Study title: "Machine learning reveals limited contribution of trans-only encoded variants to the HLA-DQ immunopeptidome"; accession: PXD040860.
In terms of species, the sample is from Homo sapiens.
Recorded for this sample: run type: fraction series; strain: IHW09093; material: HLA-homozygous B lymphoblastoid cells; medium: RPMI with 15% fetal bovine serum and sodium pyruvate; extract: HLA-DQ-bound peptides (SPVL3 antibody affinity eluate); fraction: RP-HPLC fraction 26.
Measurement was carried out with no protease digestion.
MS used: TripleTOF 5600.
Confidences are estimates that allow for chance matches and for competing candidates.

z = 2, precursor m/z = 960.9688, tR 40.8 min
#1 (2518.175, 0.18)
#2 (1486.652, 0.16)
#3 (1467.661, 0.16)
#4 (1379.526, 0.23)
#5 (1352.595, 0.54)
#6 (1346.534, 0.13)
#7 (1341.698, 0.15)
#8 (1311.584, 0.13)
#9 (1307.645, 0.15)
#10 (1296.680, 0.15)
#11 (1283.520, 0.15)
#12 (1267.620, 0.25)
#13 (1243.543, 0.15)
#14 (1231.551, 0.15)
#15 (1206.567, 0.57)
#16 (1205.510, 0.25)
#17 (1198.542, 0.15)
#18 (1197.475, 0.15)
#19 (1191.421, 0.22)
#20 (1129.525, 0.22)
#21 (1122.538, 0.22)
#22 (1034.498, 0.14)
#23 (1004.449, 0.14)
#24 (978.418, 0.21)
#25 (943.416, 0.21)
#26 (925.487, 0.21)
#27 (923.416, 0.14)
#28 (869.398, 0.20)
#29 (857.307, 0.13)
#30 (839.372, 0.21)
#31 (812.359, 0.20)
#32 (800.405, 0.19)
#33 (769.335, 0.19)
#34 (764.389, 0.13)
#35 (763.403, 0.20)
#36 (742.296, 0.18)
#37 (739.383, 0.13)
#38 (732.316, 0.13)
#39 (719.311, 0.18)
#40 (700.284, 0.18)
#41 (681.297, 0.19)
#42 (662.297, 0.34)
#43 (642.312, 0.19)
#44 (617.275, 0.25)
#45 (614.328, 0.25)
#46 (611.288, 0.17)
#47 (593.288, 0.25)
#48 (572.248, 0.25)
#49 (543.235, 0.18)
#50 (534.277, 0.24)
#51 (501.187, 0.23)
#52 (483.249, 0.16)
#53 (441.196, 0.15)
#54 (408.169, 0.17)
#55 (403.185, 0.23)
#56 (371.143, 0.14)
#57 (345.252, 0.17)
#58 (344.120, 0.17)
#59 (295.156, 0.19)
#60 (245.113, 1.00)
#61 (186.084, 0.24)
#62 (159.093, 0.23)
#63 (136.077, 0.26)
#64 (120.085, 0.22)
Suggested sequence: SPKDDVWDSVSIISFPE
Probability correct: 90%
Modified residues: none | Calculated mass: 1919.9153 Da | Intensity explained: 16% | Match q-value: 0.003 | Source protein: Interferon gamma receptor 2 (IFNGR2, P38484) | Protein positions: 311-327 | Taxon: Homo sapiens | Order taken from the database: S1-D5, W7-D8, S9-V10, S11-F15, P16-E17
Peak identities: 245.113: y(2) +PE; 543.235: b(5); 642.312: b(6) +V; 943.416: b(8) +WD; 1129.525: b(10) +SV; 1198.542: b(11)-H2O; 159.093: immonium W